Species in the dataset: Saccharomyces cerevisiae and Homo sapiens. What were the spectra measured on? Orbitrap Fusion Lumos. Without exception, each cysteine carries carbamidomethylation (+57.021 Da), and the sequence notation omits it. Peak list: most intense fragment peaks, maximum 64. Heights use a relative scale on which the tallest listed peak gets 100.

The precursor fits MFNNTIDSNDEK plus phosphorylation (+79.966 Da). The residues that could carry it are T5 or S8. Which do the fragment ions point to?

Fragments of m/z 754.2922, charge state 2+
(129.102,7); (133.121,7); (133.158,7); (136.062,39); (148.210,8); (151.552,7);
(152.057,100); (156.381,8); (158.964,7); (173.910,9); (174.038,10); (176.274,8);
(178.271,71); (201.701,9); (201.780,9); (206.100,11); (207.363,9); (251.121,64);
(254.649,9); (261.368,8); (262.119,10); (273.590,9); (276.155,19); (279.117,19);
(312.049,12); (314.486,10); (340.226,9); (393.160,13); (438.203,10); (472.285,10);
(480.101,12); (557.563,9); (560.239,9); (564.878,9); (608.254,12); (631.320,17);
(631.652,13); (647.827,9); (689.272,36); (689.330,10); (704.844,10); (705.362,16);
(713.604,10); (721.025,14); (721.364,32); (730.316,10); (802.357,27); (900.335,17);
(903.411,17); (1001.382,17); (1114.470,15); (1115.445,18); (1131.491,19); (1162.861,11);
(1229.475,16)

Supporting ion data: b5+ at 608.254 and y7+ at 900.335. Fit: S8, not T5. The modification lies on S8, hence MFNNTIDS(+79.97)NDEK.

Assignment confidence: 0.99
Explained peaks: y1-H2O+ (129.10) | a2+ (251.12) | y2+ (276.16) | b2+ (279.12) | b3+ (393.16) | b5+ (608.25) | y6-H3PO4+ (689.27) | y7-H3PO4+ (802.36) | y7+ (900.34) | y8-H3PO4+ (903.41) | y8+ (1001.38) | y9+ (1115.45) | y10-H3PO4+ (1131.49) | y10+ (1229.48)